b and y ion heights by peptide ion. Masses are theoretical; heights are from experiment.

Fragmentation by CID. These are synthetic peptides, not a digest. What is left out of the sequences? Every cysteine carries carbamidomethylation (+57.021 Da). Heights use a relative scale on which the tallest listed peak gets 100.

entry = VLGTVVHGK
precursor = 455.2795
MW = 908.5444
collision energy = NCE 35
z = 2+
m/z | Height | Annotation
147.113 | 1 | y1+
204.134 | 4 | y2+
213.160 | 22 | b2+
220.634 | 1 | y4++
270.169 | 3 | y5++
270.181 | 3 | b3+
320.692 | 1 | y6++
341.193 | 6 | y3+
349.203 | 17 | y7++
371.229 | 3 | b4+
382.227 | 1 | b8++
405.745 | 21 | y8++
440.262 | 10 | y4+
470.297 | 2 | b5+
539.330 | 10 | y5+
569.366 | 2 | b6+
640.378 | 6 | y6+
697.399 | 100 | y7+
706.425 | 5 | b7+
763.446 | 1 | b8+
810.483 | 5 | y8+
$$$$

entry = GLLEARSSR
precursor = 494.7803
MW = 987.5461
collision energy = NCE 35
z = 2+
m/z | Height | Annotation
171.113 | 9 | b2+
175.119 | 16 | y1+
253.146 | 3 | y4++
262.151 | 5 | y2+
284.197 | 9 | b3+
288.664 | 100 | y5++
320.692 | 1 | b6++
349.183 | 25 | y3+
353.186 | 11 | y6++
364.208 | 1 | b7++
409.728 | 17 | y7++
413.239 | 5 | b4+
466.270 | 50 | y8++
484.277 | 2 | b5+
505.284 | 2 | y4+
576.321 | 9 | y5+
640.378 | 12 | b6+
705.364 | 9 | y6+
727.410 | 5 | b7+
814.442 | 19 | b8+
818.448 | 2 | y7+
$$$$

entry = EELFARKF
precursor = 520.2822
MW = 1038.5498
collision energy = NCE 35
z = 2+
m/z | Height | Annotation
166.086 | 11 | y1+
259.092 | 39 | b2+
261.163 | 4 | y4++
294.181 | 13 | y2+
334.698 | 18 | y5++
372.177 | 16 | b3+
391.240 | 100 | y6++
437.743 | 62 | b7++
450.282 | 24 | y3+
455.761 | 46 | y7++
521.319 | 1 | y4+
590.282 | 1 | b5+
668.388 | 95 | y5+
746.383 | 11 | b6+
781.472 | 65 | y6+
874.478 | 12 | b7+
910.515 | 1 | y7+
$$$$

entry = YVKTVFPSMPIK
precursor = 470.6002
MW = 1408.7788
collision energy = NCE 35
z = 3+
m/z | Height | Annotation
147.113 | 1 | y1+
179.128 | 1 | y3++
196.121 | 1 | b3++
260.197 | 1 | y2+
263.139 | 11 | b2+
288.165 | 1 | y5++
296.179 | 2 | b5++
336.691 | 100 | y6++
357.250 | 9 | y3+
369.713 | 64 | b6++
391.234 | 1 | b3+
410.225 | 17 | y7++
418.239 | 6 | b7++
461.755 | 5 | b8++
488.290 | 3 | y4+
492.282 | 1 | b4+
510.283 | 1 | y9++
527.276 | 2 | b9++
574.331 | 35 | y10++
575.322 | 18 | y5+
591.350 | 20 | b5+
623.865 | 3 | y11++
632.344 | 1 | b11++
672.375 | 73 | y6+
738.419 | 39 | b6+
819.443 | 1 | y7+
918.512 | 1 | y8+
922.503 | 1 | b8+
1019.559 | 1 | y9+
1053.544 | 1 | b9+
$$$$